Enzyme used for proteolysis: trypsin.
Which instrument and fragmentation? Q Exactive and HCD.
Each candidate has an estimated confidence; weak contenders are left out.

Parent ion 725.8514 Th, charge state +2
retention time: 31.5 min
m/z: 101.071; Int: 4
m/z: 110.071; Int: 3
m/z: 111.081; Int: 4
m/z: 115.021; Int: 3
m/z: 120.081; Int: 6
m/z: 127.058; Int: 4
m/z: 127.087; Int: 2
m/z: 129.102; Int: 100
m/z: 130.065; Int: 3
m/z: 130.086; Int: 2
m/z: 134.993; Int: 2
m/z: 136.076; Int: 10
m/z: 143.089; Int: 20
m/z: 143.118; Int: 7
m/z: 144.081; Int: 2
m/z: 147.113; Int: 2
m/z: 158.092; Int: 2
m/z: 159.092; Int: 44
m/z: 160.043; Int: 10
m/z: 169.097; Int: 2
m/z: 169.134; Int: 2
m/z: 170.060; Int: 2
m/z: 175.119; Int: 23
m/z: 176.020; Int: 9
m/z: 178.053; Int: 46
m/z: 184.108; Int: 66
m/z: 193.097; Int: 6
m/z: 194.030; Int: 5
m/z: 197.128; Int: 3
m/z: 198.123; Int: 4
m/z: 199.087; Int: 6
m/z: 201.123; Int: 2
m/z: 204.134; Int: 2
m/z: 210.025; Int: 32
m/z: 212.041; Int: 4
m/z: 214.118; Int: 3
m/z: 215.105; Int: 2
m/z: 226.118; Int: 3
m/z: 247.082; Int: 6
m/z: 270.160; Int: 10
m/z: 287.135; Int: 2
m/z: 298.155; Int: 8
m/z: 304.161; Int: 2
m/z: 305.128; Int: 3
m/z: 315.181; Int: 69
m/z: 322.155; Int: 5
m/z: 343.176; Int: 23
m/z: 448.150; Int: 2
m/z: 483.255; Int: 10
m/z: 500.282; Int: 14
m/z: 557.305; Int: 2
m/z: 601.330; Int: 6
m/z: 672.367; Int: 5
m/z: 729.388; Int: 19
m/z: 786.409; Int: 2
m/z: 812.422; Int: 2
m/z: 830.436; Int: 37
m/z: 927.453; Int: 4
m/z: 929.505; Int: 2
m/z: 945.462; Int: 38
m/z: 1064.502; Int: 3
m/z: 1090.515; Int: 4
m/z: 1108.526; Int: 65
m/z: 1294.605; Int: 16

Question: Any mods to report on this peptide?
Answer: Yes, it bears carbamidomethylation on the N-terminus.

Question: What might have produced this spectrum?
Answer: [Carbamidomethyl]-VWYDTGATPVER (confidence 85%); alternatively another sequence or form (confidence 15%)

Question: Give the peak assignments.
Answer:
129.102,a1
136.076,Y immonium
158.092,y1-NH3
159.092,W immonium
169.134,PV-CO internal
175.119,y1
197.128,PV internal
287.135,y2-NH3
304.161,y2
315.181,a2
343.176,b2
483.255,y4-NH3
500.282,y4
601.330,y5
672.367,y6
729.388,y7
812.422,y8-H2O
830.436,y8
927.453,y9-H2O
945.462,y9
1090.515,y10-H2O
1108.526,y10
1294.605,y11

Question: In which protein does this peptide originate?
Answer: VWFD domain-containing protein (A0A1I8GGF5), residues 3229 to 3240; the same sequence is also encoded elsewhere (other genes: 1).